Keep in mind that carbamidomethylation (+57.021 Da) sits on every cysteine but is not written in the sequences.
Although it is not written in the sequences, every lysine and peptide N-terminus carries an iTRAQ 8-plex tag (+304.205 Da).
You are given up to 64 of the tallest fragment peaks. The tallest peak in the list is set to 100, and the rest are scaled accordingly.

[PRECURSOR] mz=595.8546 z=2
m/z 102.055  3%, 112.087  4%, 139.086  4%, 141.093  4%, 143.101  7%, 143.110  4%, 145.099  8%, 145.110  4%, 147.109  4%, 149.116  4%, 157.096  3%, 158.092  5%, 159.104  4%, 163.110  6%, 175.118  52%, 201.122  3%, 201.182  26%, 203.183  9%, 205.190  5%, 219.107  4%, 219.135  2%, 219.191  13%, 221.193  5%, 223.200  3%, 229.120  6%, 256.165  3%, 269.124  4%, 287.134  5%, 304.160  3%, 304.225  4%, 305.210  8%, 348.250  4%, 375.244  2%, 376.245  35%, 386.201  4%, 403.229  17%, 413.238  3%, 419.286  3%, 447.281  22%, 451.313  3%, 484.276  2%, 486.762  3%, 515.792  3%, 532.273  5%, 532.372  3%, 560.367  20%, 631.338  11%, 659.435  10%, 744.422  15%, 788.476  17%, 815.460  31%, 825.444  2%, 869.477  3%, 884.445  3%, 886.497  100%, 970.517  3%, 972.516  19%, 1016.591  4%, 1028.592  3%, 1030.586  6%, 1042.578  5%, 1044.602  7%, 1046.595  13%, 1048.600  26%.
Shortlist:
- AAIVEVER (0.99)
Error: -2.3 ppm
Intensity explained: 45%
Bonds covered: 7 of 7
Organism: Penaeus vannamei
Stretches of unproven order: none
Peaks accounted for: 102.06 [immonium E] | 112.09 [immonium R-17] | 158.09 [y1-17] | 175.12 [y1] | 287.13 [y2-17] | 304.16 [y2] | 305.21 [cleaved tag] | 348.25 [a1] | 376.25 [b1] | 386.20 [y3-17] | 403.23 [y3] | 413.24 [internal AIVE] | 419.29 [a2] | 447.28 [b2] | 532.27 [y4] | 532.37 [a3] | 560.37 [b3] | 631.34 [y5] | 659.44 [b4] | 744.42 [y6] | 788.48 [b5] | 815.46 [y7] | 1016.59 [b7]

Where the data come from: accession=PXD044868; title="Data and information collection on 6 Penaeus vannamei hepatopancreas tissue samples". Source species: Penaeus vannamei. The sample: material: hepatopancreas; treatment: white spot syndrome virus infection; time: 12 h post infection. Enzymatic digestion was performed using trypsin. Acquisition was done on Q Exactive HF.